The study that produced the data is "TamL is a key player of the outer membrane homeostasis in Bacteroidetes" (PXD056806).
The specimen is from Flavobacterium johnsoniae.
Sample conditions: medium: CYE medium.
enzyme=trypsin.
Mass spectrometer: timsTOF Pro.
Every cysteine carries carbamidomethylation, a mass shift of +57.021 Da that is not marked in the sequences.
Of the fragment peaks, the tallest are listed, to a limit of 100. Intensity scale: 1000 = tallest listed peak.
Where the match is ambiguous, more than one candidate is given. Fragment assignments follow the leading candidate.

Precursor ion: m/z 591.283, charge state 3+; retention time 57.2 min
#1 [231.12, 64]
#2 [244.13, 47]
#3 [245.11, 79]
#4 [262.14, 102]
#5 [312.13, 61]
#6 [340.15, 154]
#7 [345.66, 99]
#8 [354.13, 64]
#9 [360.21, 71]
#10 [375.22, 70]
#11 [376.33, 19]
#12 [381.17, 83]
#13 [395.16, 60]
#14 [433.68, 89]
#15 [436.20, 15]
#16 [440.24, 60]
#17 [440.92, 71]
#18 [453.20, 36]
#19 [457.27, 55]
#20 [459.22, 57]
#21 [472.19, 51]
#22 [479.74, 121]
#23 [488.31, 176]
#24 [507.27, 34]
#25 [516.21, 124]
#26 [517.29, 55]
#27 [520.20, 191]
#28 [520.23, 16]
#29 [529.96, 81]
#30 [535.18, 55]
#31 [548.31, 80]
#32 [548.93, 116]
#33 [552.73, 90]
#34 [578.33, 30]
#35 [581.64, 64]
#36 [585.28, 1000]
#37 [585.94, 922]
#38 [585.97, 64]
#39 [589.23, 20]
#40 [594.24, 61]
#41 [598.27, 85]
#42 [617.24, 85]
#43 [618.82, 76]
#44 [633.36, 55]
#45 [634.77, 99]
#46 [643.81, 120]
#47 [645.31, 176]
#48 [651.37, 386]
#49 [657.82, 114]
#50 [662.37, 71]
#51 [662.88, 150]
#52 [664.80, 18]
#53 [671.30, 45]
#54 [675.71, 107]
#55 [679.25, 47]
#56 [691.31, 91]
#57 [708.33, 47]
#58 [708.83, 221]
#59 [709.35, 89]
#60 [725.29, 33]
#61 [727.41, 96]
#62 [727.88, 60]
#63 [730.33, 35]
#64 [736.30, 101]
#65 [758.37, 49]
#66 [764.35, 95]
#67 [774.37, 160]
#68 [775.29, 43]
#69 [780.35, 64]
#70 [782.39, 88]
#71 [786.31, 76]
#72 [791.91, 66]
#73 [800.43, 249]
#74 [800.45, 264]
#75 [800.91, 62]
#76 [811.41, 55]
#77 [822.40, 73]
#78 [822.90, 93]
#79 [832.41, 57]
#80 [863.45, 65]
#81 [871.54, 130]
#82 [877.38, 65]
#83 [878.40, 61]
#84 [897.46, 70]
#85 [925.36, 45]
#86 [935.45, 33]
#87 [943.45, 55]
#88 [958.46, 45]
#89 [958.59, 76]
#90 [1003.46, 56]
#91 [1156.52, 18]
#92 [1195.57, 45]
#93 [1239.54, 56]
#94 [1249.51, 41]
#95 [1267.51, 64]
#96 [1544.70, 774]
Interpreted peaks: {"262.14": "y2", "375.22": "y3", "488.31": "y4", "651.37": "y5", "811.41": "y6", "958.46": "y7", "479.74": "y7^2+", "643.81": "y10^2+", "708.33": "y11^2+", "1544.70": "y12", "822.40": "y13^2+", "244.13": "y2-H2O", "245.11": "y2-NH3", "633.36": "y5-H2O", "764.35": "y12-NH3^2+", "340.15": "b3-NH3", "552.73": "b9-NH3^2+", "1267.51": "b10-NH3", "585.28": "p-H2O^3+", "822.90": "y13^2+ iso1"}
Possible peptides:
- QVEEGRDFCYLLDK, very high, 99%
Chemical formula: C77H118N20O26S
Calculated monoisotopic mass: 1770.8247 Da
Source protein: DUF3857 domain-containing protein (SAMN05444388_101365, A0A1M5GDM5)
Location: 40-53
Taxon: Flavobacterium johnsoniae